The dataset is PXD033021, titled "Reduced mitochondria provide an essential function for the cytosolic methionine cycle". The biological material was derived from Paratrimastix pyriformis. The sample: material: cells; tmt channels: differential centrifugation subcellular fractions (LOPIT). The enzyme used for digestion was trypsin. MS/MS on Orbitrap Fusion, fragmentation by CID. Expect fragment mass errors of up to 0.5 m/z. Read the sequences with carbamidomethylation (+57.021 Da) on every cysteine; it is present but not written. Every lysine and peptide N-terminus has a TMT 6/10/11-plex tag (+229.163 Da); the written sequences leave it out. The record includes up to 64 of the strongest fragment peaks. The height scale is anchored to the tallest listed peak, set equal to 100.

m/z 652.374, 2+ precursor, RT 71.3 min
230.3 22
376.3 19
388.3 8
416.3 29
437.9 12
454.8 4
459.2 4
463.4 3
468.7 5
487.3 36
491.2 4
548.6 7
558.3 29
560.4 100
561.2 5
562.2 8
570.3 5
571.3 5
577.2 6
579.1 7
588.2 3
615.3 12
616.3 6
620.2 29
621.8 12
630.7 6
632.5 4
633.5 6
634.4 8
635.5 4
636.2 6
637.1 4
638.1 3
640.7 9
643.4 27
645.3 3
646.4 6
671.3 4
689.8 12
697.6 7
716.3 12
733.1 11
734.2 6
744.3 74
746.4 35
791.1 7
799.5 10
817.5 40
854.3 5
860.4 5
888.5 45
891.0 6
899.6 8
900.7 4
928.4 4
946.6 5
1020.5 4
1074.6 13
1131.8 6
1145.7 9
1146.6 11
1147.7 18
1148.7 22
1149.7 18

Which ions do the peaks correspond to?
{"376.3": "y1 +K", "463.4": "y2 +S", "560.4": "y3 +P", "746.4": "y5 +GE", "817.5": "y6 +A", "888.5": "y7 +A", "416.3": "b1 +W", "487.3": "b2 +A", "558.3": "b3 +A", "615.3": "b4 +G", "744.3": "b5 +E", "928.4": "b7 +PS", "799.5": "y6-H2O", "388.3": "a1", "459.2": "a2", "643.4": "precursor-H2O^2", "561.2": "y3 M+1", "616.3": "b4 M+1"}

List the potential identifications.
WAAGEPSK
Certainty: 0.99

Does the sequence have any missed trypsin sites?
None present.

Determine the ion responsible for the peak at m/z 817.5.
Ion y6 is the peak at m/z 817.5: the last 6 residues (AGEPSK), charge 1+.

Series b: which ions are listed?
b1, b2, b3, b4, b5 and b7.

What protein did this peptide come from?
Autophagy-related protein 3 (PAPYR_291, A0ABQ8UVC1), residues 47 to 54.